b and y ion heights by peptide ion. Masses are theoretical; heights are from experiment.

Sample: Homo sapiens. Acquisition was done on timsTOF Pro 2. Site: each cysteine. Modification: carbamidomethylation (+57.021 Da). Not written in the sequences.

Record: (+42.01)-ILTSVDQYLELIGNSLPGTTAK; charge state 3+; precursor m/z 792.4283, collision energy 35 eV
650.859;8334 [y13^2+]
707.401;10000 [y14^2+]
888.479;2444 [y9]
962.483;5889 [b8]
1058.584;8334 [y11]
1075.567;5998 [b9]

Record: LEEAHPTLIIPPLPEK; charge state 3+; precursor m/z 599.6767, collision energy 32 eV
276.155;7549 [y2]
340.703;4058 [y6^2+]
373.208;6792 [y3]
580.273;6885 [b5]
583.345;4812 [y5]
680.398;6133 [y6]
777.948;5659 [y14^2+]
778.373;8491 [b7]
793.482;4717 [y7]
842.469;10000 [y15^2+]
891.457;6885 [b8]
1004.541;7451 [b9]
1117.625;6509 [b10]

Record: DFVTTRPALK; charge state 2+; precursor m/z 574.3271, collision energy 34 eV
260.197;6646 [y2]
263.103;9590 [b2]
362.171;4521 [b3]
428.287;3972 [y4]
584.388;2944 [y5]
685.436;5137 [y6]
720.367;5684 [b6]
786.483;10000 [y7]
885.552;1713 [y8]
888.457;3013 [b8]
1001.541;3494 [b9]

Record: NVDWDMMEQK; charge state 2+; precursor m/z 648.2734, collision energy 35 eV
214.119;10000 [b2]
275.171;7178 [y2]
329.146;6182 [b3]
535.254;3511 [y4]
666.295;6562 [y5]
761.292;3130 [b6]
781.322;5649 [y6]
967.401;3206 [y7]
1082.428;1755 [y8]
1181.497;1832 [y9]

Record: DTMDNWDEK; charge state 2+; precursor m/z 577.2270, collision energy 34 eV
391.182;10000 [y3]
577.262;4392 [y4]
691.305;8691 [y5]
763.272;4392 [b6]
806.332;5142 [y6]
937.372;4299 [y7]

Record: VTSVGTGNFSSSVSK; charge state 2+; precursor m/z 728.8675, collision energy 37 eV
333.213;6064 [y3]
444.245;7661 [b5]
594.309;6704 [y6]
741.378;4043 [y7]
855.421;7236 [y8]
912.442;6704 [y9]
1013.490;7236 [y10]
1070.511;10000 [y11]
1169.580;4363 [y12]
1256.612;1064 [y13]

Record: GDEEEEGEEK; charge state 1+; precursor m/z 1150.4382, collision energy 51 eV
405.198;6040 [y3]
431.141;7822 [b4]
462.219;5840 [y4]
560.183;10000 [b5]
591.262;4951 [y5]
689.226;8218 [b6]
720.305;5444 [y6]
746.247;2178 [b7]
849.347;3464 [y7]
875.290;8613 [b8]
978.390;4060 [y8]
1004.333;7227 [b9]

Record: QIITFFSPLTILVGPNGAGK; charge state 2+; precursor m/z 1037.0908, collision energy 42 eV
242.150;7734 [b2]
355.234;9175 [b3]
456.282;8867 [b4]
600.310;5874 [y7]
603.350;9482 [b5]
699.378;4021 [y8]
750.419;4741 [b6]
812.462;10000 [y9]
837.451;3918 [b7]
925.547;1340 [y10]
1139.678;9692 [y12]
1148.635;7217 [b10]
1236.731;4639 [y13]
1470.832;1237 [y15]
1473.872;2371 [b13]